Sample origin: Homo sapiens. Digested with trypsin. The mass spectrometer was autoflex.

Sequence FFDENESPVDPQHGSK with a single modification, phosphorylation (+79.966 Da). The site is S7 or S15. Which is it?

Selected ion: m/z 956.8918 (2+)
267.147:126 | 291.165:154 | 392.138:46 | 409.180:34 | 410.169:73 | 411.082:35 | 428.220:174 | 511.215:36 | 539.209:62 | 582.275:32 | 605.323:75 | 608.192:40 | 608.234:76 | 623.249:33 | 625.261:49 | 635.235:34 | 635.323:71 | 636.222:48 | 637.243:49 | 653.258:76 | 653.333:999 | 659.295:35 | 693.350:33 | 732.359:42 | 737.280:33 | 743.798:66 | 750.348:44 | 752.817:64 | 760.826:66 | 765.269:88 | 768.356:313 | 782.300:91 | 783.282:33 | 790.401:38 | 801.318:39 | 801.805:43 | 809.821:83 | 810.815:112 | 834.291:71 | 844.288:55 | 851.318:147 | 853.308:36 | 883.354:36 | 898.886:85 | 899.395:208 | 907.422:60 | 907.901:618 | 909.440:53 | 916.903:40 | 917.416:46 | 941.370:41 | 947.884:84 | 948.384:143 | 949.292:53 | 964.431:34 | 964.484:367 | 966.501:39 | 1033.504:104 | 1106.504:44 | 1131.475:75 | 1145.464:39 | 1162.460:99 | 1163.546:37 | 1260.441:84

FFDENES(ph)PVDPQHGSK, with S7 as the site. A fit to y6+ at 653.333, y7+ at 768.356 and y9+ at 964.484 is obtained with S7 and not with S15.

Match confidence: confident, 99%
Matched peaks: 653.333 is y6+; 907.901 is precursor-H3PO4++; 964.484 is y9+; 768.356 is y7+; 428.220 is y4+; 291.165 is y3+; 851.318 is b7-H3PO4+; 948.384 is precursor-NH3++; 267.147 is a2+; 1033.504 is y10-H3PO4+; 1162.460 is b10-H3PO4+; 782.300 is b6+; 765.269 is b6-NH3+; 1260.441 is b10+; 947.884 is precursor-H2O++; 809.821 is y14++; 653.258 is b5+; 1131.475 is y10+; 410.169 is b3+; 635.323 is y6-H2O+; 760.826 is y14-H3PO4++; 743.798 is y13-NH3++; 539.209 is b4+; 949.292 is b7+; 625.261 is a5+; 636.222 is b5-NH3+; 750.348 is y7-H2O+; 801.318 is y14-NH3++; 883.354 is y15++; 511.215 is a4+; 635.235 is b5-H2O+